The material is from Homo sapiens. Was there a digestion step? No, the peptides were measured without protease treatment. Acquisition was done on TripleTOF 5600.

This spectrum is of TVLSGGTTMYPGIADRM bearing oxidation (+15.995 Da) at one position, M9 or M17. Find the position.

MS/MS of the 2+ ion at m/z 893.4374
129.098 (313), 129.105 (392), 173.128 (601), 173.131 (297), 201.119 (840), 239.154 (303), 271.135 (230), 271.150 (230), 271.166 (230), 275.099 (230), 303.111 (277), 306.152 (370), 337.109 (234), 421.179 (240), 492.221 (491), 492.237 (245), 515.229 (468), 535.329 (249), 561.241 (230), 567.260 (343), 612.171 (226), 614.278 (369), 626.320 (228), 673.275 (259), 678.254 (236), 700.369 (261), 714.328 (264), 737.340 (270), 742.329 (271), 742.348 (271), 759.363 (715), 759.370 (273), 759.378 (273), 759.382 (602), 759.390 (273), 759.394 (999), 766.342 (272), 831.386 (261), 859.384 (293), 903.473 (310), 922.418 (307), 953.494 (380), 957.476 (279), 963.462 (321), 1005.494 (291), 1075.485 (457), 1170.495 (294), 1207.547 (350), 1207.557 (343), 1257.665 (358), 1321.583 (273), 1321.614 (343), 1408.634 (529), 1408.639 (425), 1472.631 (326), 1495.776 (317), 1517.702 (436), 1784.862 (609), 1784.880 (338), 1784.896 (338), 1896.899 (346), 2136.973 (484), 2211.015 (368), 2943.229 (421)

A modification at M9 accounts for y2 at 306.152, y4 at 492.221 and y7 at 759.382, whereas one at M17 does not. So it is M9: TVLSGGTTM(ox)YPGIADRM.

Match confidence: 99%
Annotation:
306.152,y2 +RM
421.179,y3 +D
492.221,y4 +A
759.382,y7 +PGI
922.418,y8 +Y
1170.495,y10 +TM(ox)
1472.631,y14
201.119,b2 +TV
742.348,y7-NH3
1207.557,y11-CH4SO
1321.583,y13-CH4SO
1408.634,y14-CH4SO
963.462,b10-CH4SO
173.128,a2